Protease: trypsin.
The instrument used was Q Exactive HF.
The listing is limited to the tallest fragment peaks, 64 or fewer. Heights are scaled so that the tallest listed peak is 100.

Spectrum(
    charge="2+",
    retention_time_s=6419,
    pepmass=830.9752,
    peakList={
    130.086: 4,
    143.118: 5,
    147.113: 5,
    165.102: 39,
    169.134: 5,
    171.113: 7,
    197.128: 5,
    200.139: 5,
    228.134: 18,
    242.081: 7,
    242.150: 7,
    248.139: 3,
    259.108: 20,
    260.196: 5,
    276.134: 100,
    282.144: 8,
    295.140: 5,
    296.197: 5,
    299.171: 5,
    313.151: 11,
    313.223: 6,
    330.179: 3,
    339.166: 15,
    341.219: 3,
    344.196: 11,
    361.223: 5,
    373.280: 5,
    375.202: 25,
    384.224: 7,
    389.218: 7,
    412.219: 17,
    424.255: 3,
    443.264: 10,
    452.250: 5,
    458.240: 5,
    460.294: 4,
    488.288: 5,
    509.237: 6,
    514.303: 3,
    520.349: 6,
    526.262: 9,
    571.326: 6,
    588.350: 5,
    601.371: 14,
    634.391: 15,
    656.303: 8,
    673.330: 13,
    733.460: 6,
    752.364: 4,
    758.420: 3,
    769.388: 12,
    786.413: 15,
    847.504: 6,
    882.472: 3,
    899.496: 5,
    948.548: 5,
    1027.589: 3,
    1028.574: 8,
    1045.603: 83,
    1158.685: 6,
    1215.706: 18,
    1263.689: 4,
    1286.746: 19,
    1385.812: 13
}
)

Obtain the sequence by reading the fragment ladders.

A neutral mass of 1659.936 Da follows from the precursor at m/z 830.9752 with charge 2+.

y ladder from the C-terminus, baseline water + proton = 19.018:
y1 147.113: +128.095 = K
y2 260.196: +113.083 = L/I
y3 373.280: +113.084 = L/I
y4 520.349: +147.069 = F
y5 634.391: +114.042 = N
y6 733.460: +99.069 = V
y7 847.504: +114.044 = N
y8 948.548: +101.044 = T
y9 1045.603: +97.055 = P
y10 1158.685: +113.082 = L/I
y11 1215.706: +57.021 = G
y12 1286.746: +71.040 = A
y13 1385.812: +99.066 = V
Delta (MH+ - last y): 275.13 = a gap that could be F + Q, or K + M(+15.99)

From the N-terminus, the b series, with one proton (1.007) as its origin:
b2 276.134: +275.127 = a gap that could be F + Q, or K + M(+15.99)
b3 375.202: +99.068 = V

The steps fix <gap 275.127>VAGLPTNVNFLLK, where a mass stands for residues that they leave open. L stands for leucine or isoleucine, which have the same mass.

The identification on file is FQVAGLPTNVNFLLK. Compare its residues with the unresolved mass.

275.127 = FQ (calculated 275.127)
Whole peptide: calculated 1659.935 Da, measured 1659.936.

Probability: 99%
Peak assignments: 130.086 (y1-17) | 143.118 (int VA-28) | 147.113 (y1) | 171.113 (int VA) | 200.139 (int QV-28) | 228.134 (int QV) | 242.150 (int AGL) | 248.139 (a2) | 259.108 (b2-17) | 260.196 (y2) | 276.134 (b2) | 295.140 (int PTN-18) | 299.171 (int QVA) | 313.151 (int PTN) | 341.219 (int VAGL) | 373.280 (y3) | 375.202 (b3) | 412.219 (int PTNV) | 424.255 (y7^2+) | 488.288 (int NFLL) | 514.303 (y9-18^2+) | 520.349 (y4) | 526.262 (int PTNVN) | 634.391 (y5) | 673.330 (int PTNVNF) | 733.460 (y6) | 847.504 (y7) | 948.548 (y8) | 1027.589 (y9-18) | 1028.574 (y9-17) | 1045.603 (y9) | 1158.685 (y10) | 1215.706 (y11) | 1286.746 (y12) | 1385.812 (y13)